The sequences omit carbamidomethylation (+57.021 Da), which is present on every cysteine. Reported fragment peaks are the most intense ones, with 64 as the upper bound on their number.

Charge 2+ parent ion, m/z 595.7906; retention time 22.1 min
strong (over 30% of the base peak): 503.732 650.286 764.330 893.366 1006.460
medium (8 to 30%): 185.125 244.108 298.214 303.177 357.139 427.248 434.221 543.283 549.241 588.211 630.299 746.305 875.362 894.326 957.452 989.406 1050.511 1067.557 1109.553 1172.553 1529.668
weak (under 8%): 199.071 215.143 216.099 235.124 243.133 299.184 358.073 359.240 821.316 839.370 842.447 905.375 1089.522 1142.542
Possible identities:
#1 ALLENTDMGAR (0.99)
Mods: none; Formula: C48H83N15O18S; Theoretical neutral mass: 1189.5761 Da; Error: -8.0 ppm; Bond coverage: 7 of 10; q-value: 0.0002; Source protein: ATP-dependent protease subunit HslV (hslV, A6TGC2); Species: Klebsiella pneumoniae; Order taken from the database: A1-L2, G9-R11
Peak annotations: b2 185.13 | int(NT) 216.10 | int(LE) 243.13 | b3 298.21 | y3 303.18 | b4 427.25 | y4 434.22 | y9++ 503.73 | y5 549.24 | y6 650.29 | y7-H2O 746.31 | y7 764.33 | y8-H2O 875.36 | y8 893.37 | y9-NH3 989.41 | y9 1006.46

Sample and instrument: The sample was sourced from Klebsiella pneumoniae subsp. pneumoniae KP5-1. Protease used: trypsin. Recorded on TripleTOF 5600.